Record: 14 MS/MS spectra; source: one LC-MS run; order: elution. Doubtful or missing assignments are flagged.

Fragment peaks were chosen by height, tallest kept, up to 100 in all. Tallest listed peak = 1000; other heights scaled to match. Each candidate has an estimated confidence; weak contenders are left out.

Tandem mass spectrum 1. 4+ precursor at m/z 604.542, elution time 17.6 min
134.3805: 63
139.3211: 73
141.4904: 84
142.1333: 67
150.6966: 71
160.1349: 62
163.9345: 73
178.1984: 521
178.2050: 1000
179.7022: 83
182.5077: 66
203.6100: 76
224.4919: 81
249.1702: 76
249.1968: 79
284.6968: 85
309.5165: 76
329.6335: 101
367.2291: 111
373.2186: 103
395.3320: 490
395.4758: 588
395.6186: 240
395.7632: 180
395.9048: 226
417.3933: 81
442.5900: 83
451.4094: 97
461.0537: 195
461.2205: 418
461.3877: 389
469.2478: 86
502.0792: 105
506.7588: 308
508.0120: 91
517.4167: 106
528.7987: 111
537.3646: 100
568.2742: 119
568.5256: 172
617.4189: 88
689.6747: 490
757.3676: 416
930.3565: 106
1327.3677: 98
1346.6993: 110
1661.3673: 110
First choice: no peptide assigned
Measured neutral mass: 2414.139 Da

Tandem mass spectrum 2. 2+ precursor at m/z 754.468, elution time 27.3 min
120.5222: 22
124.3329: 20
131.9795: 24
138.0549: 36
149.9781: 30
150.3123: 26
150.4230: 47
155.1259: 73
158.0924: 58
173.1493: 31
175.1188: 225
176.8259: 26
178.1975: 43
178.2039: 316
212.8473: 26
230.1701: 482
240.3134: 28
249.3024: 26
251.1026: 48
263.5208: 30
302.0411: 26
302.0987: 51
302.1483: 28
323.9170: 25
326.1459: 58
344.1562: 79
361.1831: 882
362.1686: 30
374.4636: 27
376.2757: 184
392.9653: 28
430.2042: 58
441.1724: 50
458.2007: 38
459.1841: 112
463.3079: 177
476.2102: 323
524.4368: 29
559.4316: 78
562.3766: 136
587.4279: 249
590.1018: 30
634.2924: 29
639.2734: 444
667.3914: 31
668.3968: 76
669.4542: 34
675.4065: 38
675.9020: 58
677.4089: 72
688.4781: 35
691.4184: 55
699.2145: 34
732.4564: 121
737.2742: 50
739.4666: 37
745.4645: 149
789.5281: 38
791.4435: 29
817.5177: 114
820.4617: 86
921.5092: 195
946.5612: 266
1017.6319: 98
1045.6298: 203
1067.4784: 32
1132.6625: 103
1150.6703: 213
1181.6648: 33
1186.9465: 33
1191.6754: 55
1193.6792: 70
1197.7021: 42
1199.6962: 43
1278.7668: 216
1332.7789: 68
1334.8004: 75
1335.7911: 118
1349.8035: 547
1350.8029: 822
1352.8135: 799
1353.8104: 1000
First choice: [+229.1629]-K[+229.1629]TEEVSK[+229.1629] [probable, 85%]
Mods: a TMT 6/10/11-plex tag on the N-terminus, a TMT 6/10/11-plex tag on K1 and a TMT 6/10/11-plex tag on K7
Formula: C58[13C]12H121N12[15N]3O20
Calculated mass: 1506.9226 Da
Share of listed intensity explained: 24%
Measured neutral mass: 1506.921 Da
Order not fixed by the main ion series: none
Explained peaks: whole tag (230.1701) | y(1) (376.2757) | y(2) (463.3079) | a(1) (559.4316) | y(3) (562.3766) | b(1) (587.4279) | b(2) (688.4781) | y(4) (691.4184) | prec-H2O++ (745.4645) | a(3) (789.5281) | b(3) (817.5177) | y(5) (820.4617) | y(6) (921.5092) | b(4) (946.5612) | a(5) (1017.6319) | b(5) (1045.6298) | b(6) (1132.6625)

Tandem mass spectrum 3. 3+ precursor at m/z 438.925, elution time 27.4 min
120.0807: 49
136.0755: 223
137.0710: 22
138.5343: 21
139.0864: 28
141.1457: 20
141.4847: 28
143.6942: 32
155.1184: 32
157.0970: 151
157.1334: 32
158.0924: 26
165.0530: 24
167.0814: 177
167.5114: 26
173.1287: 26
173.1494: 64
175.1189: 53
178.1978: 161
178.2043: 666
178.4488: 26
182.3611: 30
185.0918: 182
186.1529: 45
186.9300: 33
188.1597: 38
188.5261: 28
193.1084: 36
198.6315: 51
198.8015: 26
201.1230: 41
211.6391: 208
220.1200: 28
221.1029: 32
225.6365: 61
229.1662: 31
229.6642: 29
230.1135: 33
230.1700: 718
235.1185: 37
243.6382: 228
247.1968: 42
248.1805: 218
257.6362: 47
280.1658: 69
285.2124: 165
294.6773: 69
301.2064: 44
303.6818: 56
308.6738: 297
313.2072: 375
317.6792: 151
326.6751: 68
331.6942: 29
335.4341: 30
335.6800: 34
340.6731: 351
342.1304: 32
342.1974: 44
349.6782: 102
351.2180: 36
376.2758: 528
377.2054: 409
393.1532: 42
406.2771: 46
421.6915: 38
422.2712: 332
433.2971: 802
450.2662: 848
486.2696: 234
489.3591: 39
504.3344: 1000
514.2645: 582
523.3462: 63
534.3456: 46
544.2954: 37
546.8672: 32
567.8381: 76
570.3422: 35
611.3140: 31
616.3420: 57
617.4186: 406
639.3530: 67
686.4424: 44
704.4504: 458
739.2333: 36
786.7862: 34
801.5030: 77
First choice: unknown
Measured neutral mass: 1313.753 Da

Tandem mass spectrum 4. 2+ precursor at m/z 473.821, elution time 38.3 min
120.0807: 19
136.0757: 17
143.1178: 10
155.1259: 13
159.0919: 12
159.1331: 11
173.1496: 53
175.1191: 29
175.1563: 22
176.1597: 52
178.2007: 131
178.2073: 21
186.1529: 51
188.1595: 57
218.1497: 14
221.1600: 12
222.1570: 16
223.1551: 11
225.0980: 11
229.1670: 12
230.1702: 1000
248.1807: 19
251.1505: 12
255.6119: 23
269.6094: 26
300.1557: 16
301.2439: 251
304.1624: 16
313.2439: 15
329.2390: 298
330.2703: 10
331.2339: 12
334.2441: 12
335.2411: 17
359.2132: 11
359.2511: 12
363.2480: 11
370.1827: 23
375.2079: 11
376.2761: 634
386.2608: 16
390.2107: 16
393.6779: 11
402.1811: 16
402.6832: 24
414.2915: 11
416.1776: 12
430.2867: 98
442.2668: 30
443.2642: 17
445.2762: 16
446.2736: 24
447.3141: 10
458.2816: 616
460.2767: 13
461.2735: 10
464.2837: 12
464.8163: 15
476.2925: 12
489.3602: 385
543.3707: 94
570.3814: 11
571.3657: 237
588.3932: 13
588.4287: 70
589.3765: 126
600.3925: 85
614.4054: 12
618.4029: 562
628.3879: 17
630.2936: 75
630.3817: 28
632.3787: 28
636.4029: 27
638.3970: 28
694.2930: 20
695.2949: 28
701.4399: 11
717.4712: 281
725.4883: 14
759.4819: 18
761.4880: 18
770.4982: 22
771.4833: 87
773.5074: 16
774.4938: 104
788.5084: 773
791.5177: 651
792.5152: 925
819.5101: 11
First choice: no confident match
Measured neutral mass: 945.627 Da

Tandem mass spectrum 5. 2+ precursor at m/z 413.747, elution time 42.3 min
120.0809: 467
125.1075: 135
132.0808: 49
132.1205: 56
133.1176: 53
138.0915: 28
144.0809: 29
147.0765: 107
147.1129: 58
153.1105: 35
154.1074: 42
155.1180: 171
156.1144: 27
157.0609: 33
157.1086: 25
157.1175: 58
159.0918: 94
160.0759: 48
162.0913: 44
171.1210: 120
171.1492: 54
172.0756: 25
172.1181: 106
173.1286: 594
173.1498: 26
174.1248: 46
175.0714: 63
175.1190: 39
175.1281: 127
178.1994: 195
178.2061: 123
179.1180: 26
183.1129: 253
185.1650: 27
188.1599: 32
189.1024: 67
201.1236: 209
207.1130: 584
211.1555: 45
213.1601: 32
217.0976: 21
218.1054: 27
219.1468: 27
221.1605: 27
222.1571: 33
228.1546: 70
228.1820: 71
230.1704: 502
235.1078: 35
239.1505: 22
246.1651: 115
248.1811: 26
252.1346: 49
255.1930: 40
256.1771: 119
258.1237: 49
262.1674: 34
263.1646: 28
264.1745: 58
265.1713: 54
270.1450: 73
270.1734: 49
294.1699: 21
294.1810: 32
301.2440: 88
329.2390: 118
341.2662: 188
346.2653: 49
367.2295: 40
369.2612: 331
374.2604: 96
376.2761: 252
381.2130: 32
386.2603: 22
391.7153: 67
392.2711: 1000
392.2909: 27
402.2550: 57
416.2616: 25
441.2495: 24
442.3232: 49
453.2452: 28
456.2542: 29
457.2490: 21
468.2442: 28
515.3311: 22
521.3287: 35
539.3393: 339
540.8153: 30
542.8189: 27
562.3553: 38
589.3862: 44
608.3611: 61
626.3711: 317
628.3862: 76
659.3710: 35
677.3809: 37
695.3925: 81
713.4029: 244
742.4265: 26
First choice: unassigned
Measured neutral mass: 825.479 Da

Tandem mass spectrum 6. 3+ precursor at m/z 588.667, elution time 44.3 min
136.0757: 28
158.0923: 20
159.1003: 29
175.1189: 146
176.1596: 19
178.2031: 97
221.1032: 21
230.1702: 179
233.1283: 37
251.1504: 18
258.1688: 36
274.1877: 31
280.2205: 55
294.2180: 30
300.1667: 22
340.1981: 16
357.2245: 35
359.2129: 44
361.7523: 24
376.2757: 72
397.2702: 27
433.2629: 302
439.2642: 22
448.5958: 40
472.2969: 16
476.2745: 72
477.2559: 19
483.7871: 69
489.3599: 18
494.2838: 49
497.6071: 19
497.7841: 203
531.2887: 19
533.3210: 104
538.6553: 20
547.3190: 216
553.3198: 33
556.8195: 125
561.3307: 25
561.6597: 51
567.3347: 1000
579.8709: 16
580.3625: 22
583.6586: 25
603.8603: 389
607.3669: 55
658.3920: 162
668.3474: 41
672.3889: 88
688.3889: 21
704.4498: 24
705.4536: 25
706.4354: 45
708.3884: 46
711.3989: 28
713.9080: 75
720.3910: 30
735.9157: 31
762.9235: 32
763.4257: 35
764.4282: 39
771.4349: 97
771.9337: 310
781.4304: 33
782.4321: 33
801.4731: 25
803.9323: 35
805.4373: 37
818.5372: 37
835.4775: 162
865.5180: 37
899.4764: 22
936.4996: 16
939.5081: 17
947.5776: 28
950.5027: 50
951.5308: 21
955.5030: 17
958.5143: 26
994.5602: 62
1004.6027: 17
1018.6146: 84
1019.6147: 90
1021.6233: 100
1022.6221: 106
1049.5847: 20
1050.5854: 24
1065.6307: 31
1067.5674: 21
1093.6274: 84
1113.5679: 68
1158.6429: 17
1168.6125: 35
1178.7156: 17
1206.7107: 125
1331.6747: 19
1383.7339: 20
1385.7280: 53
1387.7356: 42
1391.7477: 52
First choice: [+229.1629]-K[+229.1629]YDEVLHM[+15.9949]VR [confident, 99%]
Mods: a TMT 6/10/11-plex tag on the N-terminus, a TMT 6/10/11-plex tag on K1 and oxidation on M8
Formula: C73[13C]8H132N18[15N]2O21S
Calculated mass: 1762.9806 Da
Share of listed intensity explained: 52%
Protein match: Coatomer subunit alpha (Copa, Q8CIE6)
Measured neutral mass: 1762.979 Da
Order not fixed by the main ion series: Y2-D3
Explained peaks: imm(Y) (136.0757) | y(1)-NH3 (158.0923) | y(1) (175.1189) | whole tag (230.1702) | y(2) (274.1877) | b(1)++ (294.2180) | y(3)-CH4SO (357.2245) | b(3)++ (433.2629) | y(4)-CH4SO (494.2838) | b(4)++ (497.7841) | b(5)++ (547.3190) | prec-CH4SO+++ (567.3347) | b(6)++ (603.8603) | y(5)-CH4SO (607.3669) | b(7)++ (672.3889) | y(6)-CH4SO (706.4354) | y(7)-CH4SO (835.4775) | b(3) (865.5180) | y(7) (899.4764) | y(8)-CH4SO (950.5027) | b(4) (994.5602) | a(5) (1065.6307) | b(5) (1093.6274) | y(9)-CH4SO (1113.5679) | a(6) (1178.7156) | b(6) (1206.7107)

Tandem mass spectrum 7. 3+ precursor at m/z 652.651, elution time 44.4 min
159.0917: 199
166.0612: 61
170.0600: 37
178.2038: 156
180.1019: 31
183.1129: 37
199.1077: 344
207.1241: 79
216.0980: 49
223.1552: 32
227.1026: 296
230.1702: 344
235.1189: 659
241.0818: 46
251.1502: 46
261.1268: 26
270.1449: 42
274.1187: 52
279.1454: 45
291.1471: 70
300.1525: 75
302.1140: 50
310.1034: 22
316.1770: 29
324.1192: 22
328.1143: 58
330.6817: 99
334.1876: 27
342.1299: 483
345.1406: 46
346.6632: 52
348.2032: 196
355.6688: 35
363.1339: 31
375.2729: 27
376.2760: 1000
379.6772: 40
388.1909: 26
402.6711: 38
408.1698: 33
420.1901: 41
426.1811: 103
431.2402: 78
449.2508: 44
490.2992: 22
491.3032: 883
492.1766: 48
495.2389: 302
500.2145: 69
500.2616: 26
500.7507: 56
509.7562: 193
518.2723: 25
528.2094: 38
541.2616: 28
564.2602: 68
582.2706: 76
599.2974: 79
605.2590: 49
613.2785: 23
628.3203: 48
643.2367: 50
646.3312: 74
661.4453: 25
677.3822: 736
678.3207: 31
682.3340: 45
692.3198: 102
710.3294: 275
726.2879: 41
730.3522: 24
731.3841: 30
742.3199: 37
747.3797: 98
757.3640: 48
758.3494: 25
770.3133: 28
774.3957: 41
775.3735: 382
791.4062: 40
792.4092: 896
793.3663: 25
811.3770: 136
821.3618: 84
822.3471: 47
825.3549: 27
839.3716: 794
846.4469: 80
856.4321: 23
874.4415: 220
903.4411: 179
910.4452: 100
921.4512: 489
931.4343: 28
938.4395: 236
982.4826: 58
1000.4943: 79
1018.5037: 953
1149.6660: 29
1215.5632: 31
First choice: no peptide assigned
Measured neutral mass: 1954.931 Da

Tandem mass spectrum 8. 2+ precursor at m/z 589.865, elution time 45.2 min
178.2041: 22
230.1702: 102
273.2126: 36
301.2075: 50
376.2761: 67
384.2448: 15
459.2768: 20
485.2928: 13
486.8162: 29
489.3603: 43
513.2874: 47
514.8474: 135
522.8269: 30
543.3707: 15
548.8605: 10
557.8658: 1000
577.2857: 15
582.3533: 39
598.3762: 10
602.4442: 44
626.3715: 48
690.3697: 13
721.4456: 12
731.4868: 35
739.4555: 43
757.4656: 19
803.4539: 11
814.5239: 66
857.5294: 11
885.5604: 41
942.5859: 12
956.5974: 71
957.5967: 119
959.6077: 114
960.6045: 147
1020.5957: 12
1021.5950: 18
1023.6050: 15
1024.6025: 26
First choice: not identified
Measured neutral mass: 1177.715 Da

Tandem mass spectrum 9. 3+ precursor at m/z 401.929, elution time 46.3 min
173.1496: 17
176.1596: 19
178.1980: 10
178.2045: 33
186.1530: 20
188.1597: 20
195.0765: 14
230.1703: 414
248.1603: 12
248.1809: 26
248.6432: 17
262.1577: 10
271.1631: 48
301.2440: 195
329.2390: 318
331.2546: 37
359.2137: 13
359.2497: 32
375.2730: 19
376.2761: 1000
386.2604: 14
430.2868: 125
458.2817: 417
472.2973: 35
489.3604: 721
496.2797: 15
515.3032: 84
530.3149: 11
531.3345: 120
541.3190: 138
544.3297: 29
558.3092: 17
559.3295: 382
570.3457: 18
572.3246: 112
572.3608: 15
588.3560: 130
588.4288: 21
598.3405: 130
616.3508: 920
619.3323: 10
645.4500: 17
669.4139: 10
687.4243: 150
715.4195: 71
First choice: [+229.1629]-VETGVLK[+229.1629] [probable, 90%]
Mods: a TMT 6/10/11-plex tag on the N-terminus and a TMT 6/10/11-plex tag on K7
Formula: C49[13C]8H100N10[15N]2O15
Calculated mass: 1202.7640 Da
Share of listed intensity explained: 89%
Measured neutral mass: 1202.765 Da
Order not fixed by the main ion series: none
Explained peaks: whole tag (230.1703) | a(1) (301.2440) | b(1) (329.2390) | y(1)-NH3 (359.2497) | y(1) (376.2761) | a(2) (430.2868) | b(2) (458.2817) | y(2) (489.3604) | a(3) (531.3345) | b(3)-H2O (541.3190) | b(3) (559.3295) | a(4) (588.3560) | y(3) (588.4288) | b(4)-H2O (598.3405) | b(4) (616.3508) | y(4) (645.4500) | a(5) (687.4243) | b(5) (715.4195)

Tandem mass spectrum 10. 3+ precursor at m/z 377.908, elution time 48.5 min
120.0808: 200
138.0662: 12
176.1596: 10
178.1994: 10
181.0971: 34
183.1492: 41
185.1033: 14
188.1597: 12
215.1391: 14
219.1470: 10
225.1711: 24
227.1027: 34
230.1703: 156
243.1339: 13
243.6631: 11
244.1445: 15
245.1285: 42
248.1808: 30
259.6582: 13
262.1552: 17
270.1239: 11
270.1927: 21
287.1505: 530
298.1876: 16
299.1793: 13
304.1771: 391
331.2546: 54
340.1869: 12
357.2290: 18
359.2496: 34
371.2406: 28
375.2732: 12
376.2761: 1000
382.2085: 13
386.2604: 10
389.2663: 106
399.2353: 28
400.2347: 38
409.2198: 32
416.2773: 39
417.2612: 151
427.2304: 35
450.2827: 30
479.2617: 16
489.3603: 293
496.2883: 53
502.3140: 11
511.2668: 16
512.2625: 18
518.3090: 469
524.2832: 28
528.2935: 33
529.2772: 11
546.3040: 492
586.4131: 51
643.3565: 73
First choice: [+42.0106]-SIPRFLK[+229.1629] [likely, 70%]
Measured neutral mass: 1130.702 Da
Explained peaks: imm(F) (120.0808) | a(2) (215.1391) | whole tag (230.1703) | b(2) (243.1339) | b(3) (340.1869) | y(1)-NH3 (359.2496) | y(1) (376.2761) | internal RFL (417.2612) | b(4)-NH3 (479.2617) | y(2) (489.3603) | b(4) (496.2883) | b(5) (643.3565)

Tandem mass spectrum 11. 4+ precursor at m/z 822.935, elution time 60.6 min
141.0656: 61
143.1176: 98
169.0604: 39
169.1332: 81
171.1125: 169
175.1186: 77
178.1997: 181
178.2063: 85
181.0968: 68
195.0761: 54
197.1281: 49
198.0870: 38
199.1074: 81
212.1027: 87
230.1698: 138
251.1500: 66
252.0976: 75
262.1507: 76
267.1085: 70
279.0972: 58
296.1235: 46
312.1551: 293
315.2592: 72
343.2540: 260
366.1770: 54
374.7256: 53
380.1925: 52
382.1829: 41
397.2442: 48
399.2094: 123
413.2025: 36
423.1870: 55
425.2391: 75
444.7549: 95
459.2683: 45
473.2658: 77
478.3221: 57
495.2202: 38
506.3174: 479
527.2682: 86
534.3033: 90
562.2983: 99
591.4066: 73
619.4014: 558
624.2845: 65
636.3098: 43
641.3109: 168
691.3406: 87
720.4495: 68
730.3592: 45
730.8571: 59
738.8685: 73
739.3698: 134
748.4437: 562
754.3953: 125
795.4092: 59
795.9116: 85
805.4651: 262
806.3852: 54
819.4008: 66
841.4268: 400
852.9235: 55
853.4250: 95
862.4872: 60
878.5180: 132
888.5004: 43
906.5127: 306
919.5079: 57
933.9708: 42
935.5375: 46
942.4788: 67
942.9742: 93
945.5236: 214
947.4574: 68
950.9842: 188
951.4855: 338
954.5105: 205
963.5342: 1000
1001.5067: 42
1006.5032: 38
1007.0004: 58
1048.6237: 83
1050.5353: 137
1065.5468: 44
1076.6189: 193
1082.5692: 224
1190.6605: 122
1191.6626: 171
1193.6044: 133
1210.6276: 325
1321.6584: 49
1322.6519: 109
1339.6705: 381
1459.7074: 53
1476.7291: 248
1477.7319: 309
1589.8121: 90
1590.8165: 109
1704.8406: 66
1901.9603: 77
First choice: [+229.1629]-LYLEGTGINPTPVDLHEQQLSLNQHSR [confident, 99%]
Mods: a TMT 6/10/11-plex tag on the N-terminus
Formula: C141[13C]4H231N40[15N]O46
Calculated mass: 3287.7101 Da
Share of listed intensity explained: 85%
Protein match: NAD kinase 2, mitochondrial (Nadk2, Q8C5H8)
Measured neutral mass: 3287.711 Da
Order not fixed by the main ion series: P12-V13
Explained peaks: internal GI-CO (143.1176) | internal PV-CO (169.1332) | internal GI (171.1125) | y(1) (175.1186) | internal PT-H2O (181.0968) | internal PV (197.1281) | internal PT (199.1074) | internal NP (212.1027) | whole tag (230.1698) | internal LH (251.1500) | y(2) (262.1507) | internal HE (267.1085) | y(5)-H2O++ (312.1551) | a(1) (315.2592) | b(1) (343.2540) | internal DLH (366.1770) | internal LHE (380.1925) | y(3)-NH3 (382.1829) | y(3) (399.2094) | internal TPVD (413.2025) | internal PVDL (425.2391) | a(2) (478.3221) | internal DLHE (495.2202) | b(2) (506.3174) | y(4) (527.2682) | internal PVDLH (562.2983) | a(3) (591.4066) | b(3) (619.4014) | y(5)-NH3 (624.2845) | y(5) (641.3109) | internal PVDLHE (691.3406) | a(4) (720.4495) | y(12)-NH3++ (730.3592) | y(12)-NH3++ M+1 (730.8571) | y(12)++ (738.8685) | b(4) (748.4437) | y(6) (754.3953) | y(13)++ (795.4092) | y(13)++ M+1 (795.9116) | b(5) (805.4651) | y(7) (841.4268) | y(14)++ (852.9235) | y(14)++ M+1 (853.4250) | a(6) (878.5180) | b(6)-H2O (888.5004) | b(6) (906.5127) | a(7) (935.5375) | y(16)-NH3++ (942.4788) | y(16)-NH3++ M+1 (942.9742) | b(7)-H2O (945.5236) | y(16)++ (950.9842) | y(16)++ M+1 (951.4855) | y(8) (954.5105) | b(7) (963.5342) | y(17)++ (1001.5067) | a(8) (1048.6237) | y(9)-NH3 (1065.5468) | b(8) (1076.6189) | y(9) (1082.5692) | b(9) (1190.6605) | b(9) M+1 (1191.6626) | y(10)-NH3 (1193.6044) | y(10) (1210.6276) | y(11)-H2O (1321.6584) | y(11)-NH3 (1322.6519) | y(11) (1339.6705) | y(12)-NH3 (1459.7074) | y(12) (1476.7291) | y(12) M+1 (1477.7319) | y(13) (1589.8121) | y(13) M+1 (1590.8165) | y(14) (1704.8406)

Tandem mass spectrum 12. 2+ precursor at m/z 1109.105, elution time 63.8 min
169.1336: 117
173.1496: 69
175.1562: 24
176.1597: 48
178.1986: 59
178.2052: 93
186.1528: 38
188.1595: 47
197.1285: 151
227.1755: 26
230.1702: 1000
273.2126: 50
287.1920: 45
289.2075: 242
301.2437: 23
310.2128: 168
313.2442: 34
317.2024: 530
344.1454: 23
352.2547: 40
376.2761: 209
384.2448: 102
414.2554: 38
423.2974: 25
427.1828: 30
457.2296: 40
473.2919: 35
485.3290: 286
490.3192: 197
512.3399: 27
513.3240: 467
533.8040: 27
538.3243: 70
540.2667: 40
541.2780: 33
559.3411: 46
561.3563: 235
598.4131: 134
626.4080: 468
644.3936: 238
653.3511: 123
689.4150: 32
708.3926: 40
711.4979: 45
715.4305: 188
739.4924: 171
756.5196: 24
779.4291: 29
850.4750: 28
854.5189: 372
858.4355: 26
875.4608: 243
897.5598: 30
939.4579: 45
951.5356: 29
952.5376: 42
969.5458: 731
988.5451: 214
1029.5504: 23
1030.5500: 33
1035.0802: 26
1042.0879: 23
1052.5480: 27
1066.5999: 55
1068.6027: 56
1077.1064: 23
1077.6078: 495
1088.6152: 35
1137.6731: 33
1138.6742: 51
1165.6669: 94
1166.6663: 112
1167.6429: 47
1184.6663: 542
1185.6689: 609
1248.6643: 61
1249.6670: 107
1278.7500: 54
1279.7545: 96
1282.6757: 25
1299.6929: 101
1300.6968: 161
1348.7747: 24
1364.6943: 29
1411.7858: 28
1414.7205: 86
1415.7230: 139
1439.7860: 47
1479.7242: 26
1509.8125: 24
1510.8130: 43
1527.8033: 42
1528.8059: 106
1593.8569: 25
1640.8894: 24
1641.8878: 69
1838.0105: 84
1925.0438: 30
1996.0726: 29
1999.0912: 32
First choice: [+229.1629]-SPVLLDDPVLC[+57.0215]AM[+15.9949]ANK[+229.1629] [confident, 99%]
Mods: a TMT 6/10/11-plex tag on the N-terminus, carbamidomethylation on C11, oxidation on M13 and a TMT 6/10/11-plex tag on K16
Formula: C91[13C]8H167N21[15N]2O29S2
Calculated mass: 2216.1951 Da
Share of listed intensity explained: 75%
Protein match: 3-alpha-hydroxysteroid dehydrogenase type 1 (Akr1c14, Q91WT7)
Measured neutral mass: 2216.195 Da
Order not fixed by the main ion series: none
Explained peaks: whole tag (230.1702) | a(1) (289.2075) | internal PVL (310.2128) | b(1) (317.2024) | internal LDD (344.1454) | y(1) (376.2761) | b(2) (414.2554) | internal PVLL (423.2974) | internal DDPV (427.1828) | internal LLDD (457.2296) | y(2)-NH3 (473.2919) | a(3) (485.3290) | y(2) (490.3192) | b(3) (513.3240) | internal PVLLD (538.3243) | internal PVLC[+57.0215]A (541.2780) | y(3) (561.3563) | a(4) (598.4131) | b(4) (626.4080) | y(4)-CH4SO (644.3936) | internal PVLLDD (653.3511) | y(4) (708.3926) | a(5) (711.4979) | y(5)-CH4SO (715.4305) | b(5) (739.4924) | y(5) (779.4291) | b(6) (854.5189) | y(6)-CH4SO (875.4608) | y(6) (939.4579) | b(7)-H2O (951.5356) | b(7) (969.5458) | y(7)-CH4SO (988.5451) | y(7) (1052.5480) | b(8) (1066.5999) | prec-CH4SO++ (1077.1064) | a(9) (1137.6731) | b(9) (1165.6669) | b(9) M+1 (1166.6663) | y(9)-CH4SO (1184.6663) | y(9)-CH4SO M+1 (1185.6689) | y(9) (1248.6643) | b(10) (1278.7500) | y(10)-CH4SO (1299.6929) | y(11)-CH4SO (1414.7205) | y(11)-CH4SO M+1 (1415.7230) | b(12) (1509.8125) | b(12) M+1 (1510.8130) | y(12)-CH4SO (1527.8033) | y(13)-CH4SO (1640.8894)

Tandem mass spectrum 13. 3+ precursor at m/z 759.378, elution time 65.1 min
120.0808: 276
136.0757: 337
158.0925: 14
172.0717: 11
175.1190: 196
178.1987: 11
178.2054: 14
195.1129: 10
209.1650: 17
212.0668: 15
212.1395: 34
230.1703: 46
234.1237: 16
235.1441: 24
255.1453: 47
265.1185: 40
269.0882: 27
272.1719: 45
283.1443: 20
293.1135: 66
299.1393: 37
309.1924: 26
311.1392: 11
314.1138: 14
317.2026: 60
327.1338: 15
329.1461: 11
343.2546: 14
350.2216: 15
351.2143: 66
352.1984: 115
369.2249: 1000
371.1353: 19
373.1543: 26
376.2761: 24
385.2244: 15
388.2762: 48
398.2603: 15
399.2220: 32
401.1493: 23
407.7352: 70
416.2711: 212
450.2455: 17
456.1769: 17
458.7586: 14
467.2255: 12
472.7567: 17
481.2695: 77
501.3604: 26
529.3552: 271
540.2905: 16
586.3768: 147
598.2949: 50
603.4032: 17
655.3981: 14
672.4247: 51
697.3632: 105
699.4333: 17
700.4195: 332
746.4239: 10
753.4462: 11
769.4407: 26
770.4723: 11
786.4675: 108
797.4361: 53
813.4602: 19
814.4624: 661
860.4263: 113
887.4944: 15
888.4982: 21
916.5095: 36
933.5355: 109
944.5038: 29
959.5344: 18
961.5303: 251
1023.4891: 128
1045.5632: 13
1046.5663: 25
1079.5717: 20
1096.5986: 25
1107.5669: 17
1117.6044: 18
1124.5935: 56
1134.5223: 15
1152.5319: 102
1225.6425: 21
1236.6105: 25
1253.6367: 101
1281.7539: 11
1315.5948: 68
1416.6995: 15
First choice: [+229.1629]-SVLGNNFYEYYVNDPPR [confident, 99%]
Mods: a TMT 6/10/11-plex tag on the N-terminus
Formula: C102[13C]4H151N24[15N]O31
Calculated mass: 2275.1112 Da
Share of listed intensity explained: 86%
Protein match: GTP cyclohydrolase 1 feedback regulatory protein (Gchfr, P99025)
Measured neutral mass: 2275.112 Da
Order not fixed by the main ion series: N13-D14
Explained peaks: imm(F) (120.0808) | imm(Y) (136.0757) | y(1)-NH3 (158.0925) | internal GN (172.0717) | y(1) (175.1190) | internal PP (195.1129) | whole tag (230.1703) | y(2)-NH3 (255.1453) | internal YE-CO (265.1185) | y(2) (272.1719) | internal FY-CO (283.1443) | internal YE (293.1135) | internal YY-CO (299.1393) | internal FY (311.1392) | b(1) (317.2026) | internal YY (327.1338) | internal VND (329.1461) | y(3)-H2O (351.2143) | y(3)-NH3 (352.1984) | y(3) (369.2249) | a(2) (388.2762) | b(2)-H2O (398.2603) | b(2) (416.2711) | internal YEY (456.1769) | y(4)-NH3 (467.2255) | a(3) (501.3604) | b(3) (529.3552) | b(4) (586.3768) | y(5) (598.2949) | a(5) (672.4247) | y(6) (697.3632) | b(5) (700.4195) | a(6) (786.4675) | b(6)-NH3 (797.4361) | b(6) (814.4624) | y(7) (860.4263) | a(7) (933.5355) | b(7)-NH3 (944.5038) | b(7) (961.5303) | y(8) (1023.4891) | a(8) (1096.5986) | b(8)-NH3 (1107.5669) | b(8) (1124.5935) | y(9)-H2O (1134.5223) | y(9) (1152.5319) | a(9) (1225.6425) | b(9)-NH3 (1236.6105) | b(9) (1253.6367) | y(10) (1315.5948) | b(10) (1416.6995)

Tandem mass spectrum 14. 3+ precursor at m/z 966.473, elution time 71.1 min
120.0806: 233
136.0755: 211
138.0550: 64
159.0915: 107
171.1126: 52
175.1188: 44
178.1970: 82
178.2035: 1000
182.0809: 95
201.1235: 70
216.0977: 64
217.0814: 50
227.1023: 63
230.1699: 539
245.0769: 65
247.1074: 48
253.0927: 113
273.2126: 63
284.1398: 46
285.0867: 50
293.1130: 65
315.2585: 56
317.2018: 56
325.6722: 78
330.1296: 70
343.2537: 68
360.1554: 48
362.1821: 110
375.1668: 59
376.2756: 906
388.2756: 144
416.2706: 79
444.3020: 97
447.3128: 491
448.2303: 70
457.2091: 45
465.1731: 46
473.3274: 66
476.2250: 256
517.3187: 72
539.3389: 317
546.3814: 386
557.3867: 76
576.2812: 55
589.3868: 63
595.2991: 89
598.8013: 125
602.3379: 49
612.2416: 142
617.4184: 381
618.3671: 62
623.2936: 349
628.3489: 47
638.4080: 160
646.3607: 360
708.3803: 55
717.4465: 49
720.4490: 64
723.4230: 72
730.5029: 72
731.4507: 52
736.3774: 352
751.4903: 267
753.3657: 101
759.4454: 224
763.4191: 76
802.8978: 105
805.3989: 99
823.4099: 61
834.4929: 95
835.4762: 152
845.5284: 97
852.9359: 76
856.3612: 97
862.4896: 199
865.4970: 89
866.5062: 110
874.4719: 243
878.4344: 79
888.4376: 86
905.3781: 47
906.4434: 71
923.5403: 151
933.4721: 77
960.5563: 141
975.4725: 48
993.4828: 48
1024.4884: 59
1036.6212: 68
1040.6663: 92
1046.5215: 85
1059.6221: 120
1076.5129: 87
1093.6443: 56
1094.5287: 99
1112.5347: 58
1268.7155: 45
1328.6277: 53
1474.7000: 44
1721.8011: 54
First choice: no confident match
Measured neutral mass: 2896.397 Da

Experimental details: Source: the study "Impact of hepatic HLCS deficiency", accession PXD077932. Source organism: Mus musculus. Sample details: run type: fraction series; material: liver; genotype: Hlcs floxed; time: 24 h fasted; tmt mix: eGFP-injected control and iCre-injected Hlcs liver knockout; fraction: 5. Proteins were subjected to digestion with trypsin. Acquisition: HCD on Orbitrap Fusion Lumos.